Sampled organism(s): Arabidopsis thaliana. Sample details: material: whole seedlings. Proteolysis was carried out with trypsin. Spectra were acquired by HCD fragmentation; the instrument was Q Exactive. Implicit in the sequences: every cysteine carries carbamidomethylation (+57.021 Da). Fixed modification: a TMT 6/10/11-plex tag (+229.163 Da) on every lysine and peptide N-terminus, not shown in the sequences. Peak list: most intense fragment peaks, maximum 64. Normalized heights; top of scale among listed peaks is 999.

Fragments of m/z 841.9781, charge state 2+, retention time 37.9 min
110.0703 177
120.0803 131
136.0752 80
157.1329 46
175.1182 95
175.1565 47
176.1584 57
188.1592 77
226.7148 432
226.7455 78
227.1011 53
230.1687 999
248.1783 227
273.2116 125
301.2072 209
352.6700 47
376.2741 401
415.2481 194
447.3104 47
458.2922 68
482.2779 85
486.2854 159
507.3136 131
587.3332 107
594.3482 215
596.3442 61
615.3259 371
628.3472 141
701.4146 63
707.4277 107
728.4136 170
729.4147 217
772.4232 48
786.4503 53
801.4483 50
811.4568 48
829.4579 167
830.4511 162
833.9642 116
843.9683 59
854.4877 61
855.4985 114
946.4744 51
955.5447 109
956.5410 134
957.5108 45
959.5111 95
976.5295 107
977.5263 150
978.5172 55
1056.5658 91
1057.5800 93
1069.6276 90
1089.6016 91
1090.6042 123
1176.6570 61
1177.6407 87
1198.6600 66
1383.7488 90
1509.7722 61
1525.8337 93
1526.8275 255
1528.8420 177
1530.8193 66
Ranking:
1) ANAELTFLSMK 99%
Mass error: -3.7 ppm; Share of listed intensity explained: 53%; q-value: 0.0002; Measured neutral mass: 1681.942 Da
Fragment matches:
110.0703 177 none
120.0803 131 imm F
136.0752 80 none
157.1329 46 none
175.1182 95 none
175.1565 47 none
176.1584 57 none
188.1592 77 none
226.7148 432 none
226.7455 78 none
227.1011 53 none
230.1687 999 cleaved tag
248.1783 227 none
273.2116 125 a1
301.2072 209 b1
352.6700 47 none
376.2741 401 y1
415.2481 194 b2
447.3104 47 none
458.2922 68 a3
482.2779 85 none
486.2854 159 b3
507.3136 131 y2
587.3332 107 a4
594.3482 215 y3
596.3442 61 none
615.3259 371 b4
628.3472 141 none
701.4146 63 none
707.4277 107 y4
728.4136 170 b5
729.4147 217 none
772.4232 48 none
786.4503 53 none
801.4483 50 none
811.4568 48 b6-H2O
829.4579 167 b6
830.4511 162 b6 isotope
833.9642 116 none
843.9683 59 none
854.4877 61 y5
855.4985 114 none
946.4744 51 none
955.5447 109 y6
956.5410 134 none
957.5108 45 none
959.5111 95 b7-NH3
976.5295 107 b7
977.5263 150 none
978.5172 55 none
1056.5658 91 none
1057.5800 93 none
1069.6276 90 none
1089.6016 91 b8
1090.6042 123 b8 isotope
1176.6570 61 b9
1177.6407 87 b9 isotope
1198.6600 66 none
1383.7488 90 none
1509.7722 61 none
1525.8337 93 none
1526.8275 255 none
1528.8420 177 none
1530.8193 66 none